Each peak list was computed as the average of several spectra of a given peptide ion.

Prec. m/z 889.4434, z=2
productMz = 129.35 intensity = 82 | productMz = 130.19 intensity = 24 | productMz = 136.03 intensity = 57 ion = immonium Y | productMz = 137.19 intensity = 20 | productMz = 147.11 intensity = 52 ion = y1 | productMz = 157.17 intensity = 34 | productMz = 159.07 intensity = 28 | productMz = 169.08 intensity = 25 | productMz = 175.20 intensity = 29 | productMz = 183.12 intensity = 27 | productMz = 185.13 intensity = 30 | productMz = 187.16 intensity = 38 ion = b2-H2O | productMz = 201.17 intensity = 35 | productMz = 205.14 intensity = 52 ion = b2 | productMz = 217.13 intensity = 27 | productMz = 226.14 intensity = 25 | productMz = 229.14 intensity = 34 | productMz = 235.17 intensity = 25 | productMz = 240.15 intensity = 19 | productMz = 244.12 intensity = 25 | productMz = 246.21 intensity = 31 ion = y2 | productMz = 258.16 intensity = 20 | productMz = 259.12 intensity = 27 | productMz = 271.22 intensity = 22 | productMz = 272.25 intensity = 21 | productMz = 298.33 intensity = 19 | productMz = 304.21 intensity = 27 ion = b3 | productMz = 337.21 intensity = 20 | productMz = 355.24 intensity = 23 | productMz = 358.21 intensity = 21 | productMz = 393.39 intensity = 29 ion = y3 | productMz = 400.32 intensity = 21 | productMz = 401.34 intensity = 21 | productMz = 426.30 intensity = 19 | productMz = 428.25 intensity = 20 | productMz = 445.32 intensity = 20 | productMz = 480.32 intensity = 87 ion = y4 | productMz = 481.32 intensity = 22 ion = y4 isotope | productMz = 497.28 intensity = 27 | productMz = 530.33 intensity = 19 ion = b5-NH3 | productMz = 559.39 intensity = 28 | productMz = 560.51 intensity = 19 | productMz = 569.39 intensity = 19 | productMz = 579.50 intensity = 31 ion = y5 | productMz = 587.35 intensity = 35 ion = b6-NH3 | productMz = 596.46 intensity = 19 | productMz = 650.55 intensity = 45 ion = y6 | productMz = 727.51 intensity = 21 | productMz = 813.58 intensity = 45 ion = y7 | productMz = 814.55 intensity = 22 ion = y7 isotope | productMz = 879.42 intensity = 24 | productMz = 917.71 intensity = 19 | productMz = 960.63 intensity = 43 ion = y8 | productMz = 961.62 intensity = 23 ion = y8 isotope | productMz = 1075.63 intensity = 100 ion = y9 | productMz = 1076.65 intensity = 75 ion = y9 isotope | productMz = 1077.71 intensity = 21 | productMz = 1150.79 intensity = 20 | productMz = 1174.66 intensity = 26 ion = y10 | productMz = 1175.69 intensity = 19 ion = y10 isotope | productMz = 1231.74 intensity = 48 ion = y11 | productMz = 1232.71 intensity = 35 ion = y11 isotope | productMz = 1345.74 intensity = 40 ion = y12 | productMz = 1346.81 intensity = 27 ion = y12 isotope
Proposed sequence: FGVENGVDFYAVSFVK (99%)
Modified residues: none; Molecular formula: C85H120N18O24; Calculated mass: 1776.8723 Da; Matched intensity: 51%; Backbone bonds with an ion: 14 of 15

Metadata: Material from Zea mays was analysed. Fragmentation technique: HCD. MS2 resolution: low (0.5 m/z tolerance).